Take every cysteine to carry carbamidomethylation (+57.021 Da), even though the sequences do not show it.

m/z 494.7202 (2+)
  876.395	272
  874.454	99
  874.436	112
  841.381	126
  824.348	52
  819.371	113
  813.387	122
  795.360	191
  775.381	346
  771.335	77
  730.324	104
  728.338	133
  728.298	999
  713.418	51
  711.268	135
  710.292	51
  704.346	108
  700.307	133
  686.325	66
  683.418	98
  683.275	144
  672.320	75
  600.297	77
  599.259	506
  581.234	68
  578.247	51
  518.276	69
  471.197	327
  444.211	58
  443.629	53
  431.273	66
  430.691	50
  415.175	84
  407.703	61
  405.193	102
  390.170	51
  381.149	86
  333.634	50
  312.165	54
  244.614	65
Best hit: FAHDQELE 90%
Elemental formula: C43H61N11O16
Explained intensity: 46%
Bond coverage: 4 of 7
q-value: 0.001
From protein: DUF1476 domain-containing protein (CCNA_02575, A0A0H3CAW0)
Peptide ends: one end was not made by the enzyme
Annotated peaks: 381.149: internal HDQ; 471.197: b(4); 599.259: b(5); 700.307: a(6); 710.292: b(6)-H2O; 711.268: b(6)-NH3; 728.298: b(6); 813.387: a(7); 824.348: b(7)-NH3; 841.381: b(7)

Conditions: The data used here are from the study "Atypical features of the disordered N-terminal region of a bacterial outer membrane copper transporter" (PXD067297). The sample material stems from Caulobacter vibrioides NA1000. Experimental condition: strain: NA1000; medium: PYE. Digested with trypsin. Analysis was carried out on timsTOF Pro.